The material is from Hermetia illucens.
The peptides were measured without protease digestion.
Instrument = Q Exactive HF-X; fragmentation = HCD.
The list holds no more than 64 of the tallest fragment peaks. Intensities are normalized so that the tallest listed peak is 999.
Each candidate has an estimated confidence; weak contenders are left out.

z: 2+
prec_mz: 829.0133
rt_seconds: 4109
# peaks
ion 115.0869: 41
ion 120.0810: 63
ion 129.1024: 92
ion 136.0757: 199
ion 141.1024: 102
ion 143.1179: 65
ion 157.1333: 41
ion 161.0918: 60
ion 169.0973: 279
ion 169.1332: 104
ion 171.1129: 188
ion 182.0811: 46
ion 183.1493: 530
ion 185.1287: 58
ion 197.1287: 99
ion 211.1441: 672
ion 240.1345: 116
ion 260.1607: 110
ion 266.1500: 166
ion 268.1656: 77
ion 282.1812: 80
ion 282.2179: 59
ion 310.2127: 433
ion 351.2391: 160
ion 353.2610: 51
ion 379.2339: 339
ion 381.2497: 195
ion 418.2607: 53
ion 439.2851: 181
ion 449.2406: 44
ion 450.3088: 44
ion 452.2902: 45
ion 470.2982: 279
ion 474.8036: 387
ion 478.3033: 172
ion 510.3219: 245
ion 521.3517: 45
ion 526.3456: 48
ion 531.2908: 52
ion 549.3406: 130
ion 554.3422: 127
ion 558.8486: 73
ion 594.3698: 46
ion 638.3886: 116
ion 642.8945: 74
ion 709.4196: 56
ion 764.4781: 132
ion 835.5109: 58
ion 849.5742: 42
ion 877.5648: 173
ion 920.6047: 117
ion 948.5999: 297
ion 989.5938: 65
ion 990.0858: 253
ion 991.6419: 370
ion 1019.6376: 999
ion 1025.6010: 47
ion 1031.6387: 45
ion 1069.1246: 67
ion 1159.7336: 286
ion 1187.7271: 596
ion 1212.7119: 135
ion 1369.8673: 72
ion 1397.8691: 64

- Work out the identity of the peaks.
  [(161.0918, "y2 +AA"), (260.1607, "y3 +V"), (470.2982, "y5 +PI"), (638.3886, "y7 +PA"), (709.4196, "y8 +A"), (185.1287, "b2 +LA"), (554.3422, "b6"), (764.4781, "b8 +PL"), (877.5648, "b9 +L"), (439.2851, "b9++"), (948.5999, "b10 +A"), (474.8036, "b10++"), (1019.6376, "b11 +A"), (510.3219, "b11++"), (558.8486, "b12++ +P"), (1187.7271, "b13 +A"), (594.3698, "b13++"), (642.8945, "b14++ +P"), (1397.8691, "b15 +I"), (157.1333, "a2"), (526.3456, "a6"), (920.6047, "a10"), (991.6419, "a11"), (1159.7336, "a13"), (1369.8673, "a15"), (240.1345, "AAP internal"), (266.1500, "PAP internal"), (282.1812, "APL internal"), (310.2127, "PIV internal"), (379.2339, "PAPI internal"), (381.2497, "APIV internal"), (478.3033, "PAPIV internal"), (549.3406, "PAPIVA internal")]

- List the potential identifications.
  LAARAAPLLAAPAPIVAA (0.99)

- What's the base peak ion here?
  The peak at m/z 1019.6376 is b11: the first 11 residues (LAARAAPLLAA), charge 1+.

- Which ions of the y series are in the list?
  y2, y3, y5, y7 and y8.

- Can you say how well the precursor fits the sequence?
  Computed m/z 829.0116, giving +2.0 ppm error.

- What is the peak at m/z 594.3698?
  What appears at m/z 594.3698 is b13++, namely the first 13 residues (LAARAAPLLAAPA), charge 2+.